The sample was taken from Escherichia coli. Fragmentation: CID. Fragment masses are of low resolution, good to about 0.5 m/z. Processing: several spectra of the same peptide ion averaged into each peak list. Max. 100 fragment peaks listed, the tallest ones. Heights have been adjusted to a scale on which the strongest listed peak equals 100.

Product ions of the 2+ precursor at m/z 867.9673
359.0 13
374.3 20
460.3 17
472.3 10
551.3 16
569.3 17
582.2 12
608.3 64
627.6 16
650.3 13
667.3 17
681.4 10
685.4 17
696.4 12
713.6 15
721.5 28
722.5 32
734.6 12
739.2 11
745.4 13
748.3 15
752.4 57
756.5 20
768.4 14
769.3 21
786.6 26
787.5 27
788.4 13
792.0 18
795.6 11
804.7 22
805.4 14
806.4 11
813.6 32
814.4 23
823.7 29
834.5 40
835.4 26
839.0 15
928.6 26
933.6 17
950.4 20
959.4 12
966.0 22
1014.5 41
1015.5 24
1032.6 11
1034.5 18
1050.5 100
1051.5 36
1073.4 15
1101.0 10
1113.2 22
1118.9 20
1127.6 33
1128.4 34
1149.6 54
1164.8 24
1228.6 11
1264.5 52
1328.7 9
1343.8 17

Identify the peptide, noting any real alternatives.
LTQQDVTDLIAYLNK (confidence 0.99)

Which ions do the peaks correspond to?
374.3 y3, 569.3 b5-NH3, 608.3 y5, 667.3 b6-H2O, 685.4 b6, 721.5 y6, 768.4 b7-H2O, 769.3 b7-NH3, 834.5 y7, 835.4 y7 M+1, 1014.5 b9, 1015.5 b9 M+1, 1032.6 y9-H2O, 1050.5 y9, 1051.5 y9 M+1, 1127.6 b10, 1149.6 y10, 1264.5 y11

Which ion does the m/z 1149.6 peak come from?
That peak, m/z 1149.6, is y10: the last 10 residues (VTDLIAYLNK), charge 1+.

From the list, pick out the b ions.
b6, b9 and b10.

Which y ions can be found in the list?
y3, y5, y6, y7, y9, y10 and y11.

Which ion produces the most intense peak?
Ion y9 is the peak at m/z 1050.5: the last 9 residues (TDLIAYLNK), charge 1+.